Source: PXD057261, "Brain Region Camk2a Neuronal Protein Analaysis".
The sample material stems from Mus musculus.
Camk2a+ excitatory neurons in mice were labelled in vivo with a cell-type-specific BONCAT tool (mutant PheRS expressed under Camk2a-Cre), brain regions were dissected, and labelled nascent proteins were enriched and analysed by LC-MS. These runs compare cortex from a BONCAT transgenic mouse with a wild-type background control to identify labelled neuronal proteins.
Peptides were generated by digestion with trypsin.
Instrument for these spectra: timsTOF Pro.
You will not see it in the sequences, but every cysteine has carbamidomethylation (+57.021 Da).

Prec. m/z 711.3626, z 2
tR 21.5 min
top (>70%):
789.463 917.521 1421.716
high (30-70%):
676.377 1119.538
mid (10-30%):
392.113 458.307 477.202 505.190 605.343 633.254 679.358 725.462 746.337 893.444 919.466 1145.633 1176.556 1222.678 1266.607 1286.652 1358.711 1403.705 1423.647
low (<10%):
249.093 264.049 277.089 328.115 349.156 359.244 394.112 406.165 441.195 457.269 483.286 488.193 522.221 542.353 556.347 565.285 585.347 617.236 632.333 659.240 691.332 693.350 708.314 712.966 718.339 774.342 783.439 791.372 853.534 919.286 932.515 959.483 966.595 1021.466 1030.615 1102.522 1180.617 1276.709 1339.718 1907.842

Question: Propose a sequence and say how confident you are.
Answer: M[Oxidation]EDIQLAM[Oxidation]VIAR
Match confidence: very strong, 99%

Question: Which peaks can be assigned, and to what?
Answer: 249.093 -> a2+, 277.089 -> b2+, 328.115 -> b3-CH4SO+, 359.244 -> y3+, 392.113 -> b3+, 441.195 -> b4-CH4SO+, 458.307 -> y4+, 477.202 -> a4+, 505.190 -> b4+, 605.343 -> y5+, 633.254 -> b5+, 676.377 -> y6+, 679.358 -> parent-CH4SO++, 718.339 -> a6+, 725.462 -> y7-CH4SO+, 746.337 -> b6+, 789.463 -> y7+, 917.521 -> y8+, 1030.615 -> y9+, 1145.633 -> y10+, 1176.556 -> b10+, 1421.716 -> parent+